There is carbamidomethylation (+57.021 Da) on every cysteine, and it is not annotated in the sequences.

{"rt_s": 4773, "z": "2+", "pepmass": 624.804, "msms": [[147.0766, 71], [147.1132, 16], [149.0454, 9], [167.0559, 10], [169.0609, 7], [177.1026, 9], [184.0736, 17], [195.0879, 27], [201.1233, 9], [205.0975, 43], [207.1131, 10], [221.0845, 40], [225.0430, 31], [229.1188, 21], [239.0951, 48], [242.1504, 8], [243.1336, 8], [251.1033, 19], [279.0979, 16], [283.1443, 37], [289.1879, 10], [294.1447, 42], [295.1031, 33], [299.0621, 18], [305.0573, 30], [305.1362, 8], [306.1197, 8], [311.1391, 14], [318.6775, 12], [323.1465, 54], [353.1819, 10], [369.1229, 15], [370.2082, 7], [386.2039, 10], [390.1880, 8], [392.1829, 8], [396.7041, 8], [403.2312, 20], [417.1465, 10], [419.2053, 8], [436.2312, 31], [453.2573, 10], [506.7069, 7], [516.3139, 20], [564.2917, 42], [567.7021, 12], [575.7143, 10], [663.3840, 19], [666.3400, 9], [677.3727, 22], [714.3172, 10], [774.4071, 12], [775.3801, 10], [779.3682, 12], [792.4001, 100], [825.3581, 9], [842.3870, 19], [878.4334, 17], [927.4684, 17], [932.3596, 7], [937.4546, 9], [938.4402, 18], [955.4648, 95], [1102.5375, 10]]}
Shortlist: {"GHQLQLDYFGA": 0.99}
PTMs: none
Calculated monoisotopic mass: 1247.5935 Da
Bonds covered: 8 of 10
Source protein: SPARC-like protein 1 (Sparcl1, P70663)
Species: Mus musculus
Neutral mass: 1247.593 Da
Order not fixed by the main ion series: G1-H2, G10-A11
Fragment ions: [(147.0766, "y2"), (177.1026, "int. FG-CO"), (195.0879, "b2"), (201.1233, "int. LD-CO"), (205.0975, "int. FG"), (229.1188, "int. LD"), (242.1504, "int. QL"), (251.1033, "int. DY-CO"), (279.0979, "int. DY"), (283.1443, "int. YF-CO"), (294.1447, "y3"), (305.1362, "b3-H2O"), (306.1197, "b3-NH3"), (311.1391, "int. YF"), (323.1465, "b3"), (370.2082, "int. QLQ"), (392.1829, "int. LDY"), (396.7041, "b7++"), (419.2053, "b4-NH3"), (436.2312, "b4"), (564.2917, "b5"), (677.3727, "b6"), (775.3801, "b7-NH3"), (792.4001, "b7"), (927.4684, "a8"), (937.4546, "b8-H2O"), (938.4402, "b8-NH3"), (955.4648, "b8"), (1102.5375, "b9")]

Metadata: Sampled organism(s): Mus musculus. 5 µL CSF digested with LysC/trypsin in ammonium bicarbonate with deoxycholate, reduced and alkylated, STAGE-tip C18 desalting; EASY-nLC 1000, 120 min gradient, Q Exactive HF, DDA and DIA; label-free quantification. Experimental condition: material: cerebrospinal fluid. The peptides result from digestion with trypsin. Acquisition details: instrument Q Exactive HF, fragmentation HCD.